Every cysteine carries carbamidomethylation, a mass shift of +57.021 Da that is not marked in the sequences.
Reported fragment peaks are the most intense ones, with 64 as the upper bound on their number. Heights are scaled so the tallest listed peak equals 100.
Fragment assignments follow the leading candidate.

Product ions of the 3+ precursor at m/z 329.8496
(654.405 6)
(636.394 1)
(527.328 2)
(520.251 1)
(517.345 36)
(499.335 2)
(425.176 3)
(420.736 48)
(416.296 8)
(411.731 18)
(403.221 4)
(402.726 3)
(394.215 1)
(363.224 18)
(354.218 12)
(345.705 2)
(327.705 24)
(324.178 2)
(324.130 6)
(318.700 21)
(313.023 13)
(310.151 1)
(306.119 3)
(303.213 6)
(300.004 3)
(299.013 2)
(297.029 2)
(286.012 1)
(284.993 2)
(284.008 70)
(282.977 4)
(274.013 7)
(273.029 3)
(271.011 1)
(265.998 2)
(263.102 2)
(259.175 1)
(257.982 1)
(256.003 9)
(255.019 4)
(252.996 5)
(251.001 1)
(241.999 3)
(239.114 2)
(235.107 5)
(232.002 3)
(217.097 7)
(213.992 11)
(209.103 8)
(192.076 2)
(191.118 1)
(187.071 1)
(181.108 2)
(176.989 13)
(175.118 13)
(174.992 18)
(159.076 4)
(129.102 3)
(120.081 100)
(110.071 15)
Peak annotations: {"175.12": "y1", "303.21": "y2", "416.30": "y3", "517.35": "y4", "259.18": "y4^2+", "654.41": "y5", "327.71": "y5^2+", "363.22": "y6^2+", "420.74": "y7^2+", "263.10": "b2", "499.34": "y4-H2O", "636.39": "y5-H2O", "318.70": "y5-H2O^2+", "354.22": "y6-H2O^2+", "411.73": "y7-H2O^2+", "235.11": "a2", "324.18": "parent-NH3^3+", "159.08": "int. DA-CO", "181.11": "int. AH-CO", "187.07": "int. DA", "209.10": "int. AH", "239.11": "int. HT", "310.15": "int. AHT", "324.13": "int. DAH", "425.18": "int. DAHT", "110.07": "Imm-H", "120.08": "Imm-F"}
First choice: FDAHTIKR
Conf.: very strong
Modified residues: none
Chemical formula: C44H70N14O12
Calculated monoisotopic mass: 986.5298 Da
Precursor mass error: -2.8 ppm
Protein match: Serine/threonine-protein phosphatase 4 regulatory subunit 4 (PPP4R4, Q6NUP7)
Residues: 204-211
Protein's organism: Homo sapiens

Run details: The specimen is from Homo sapiens. Digestion: trypsin. Fragmentation type: HCD.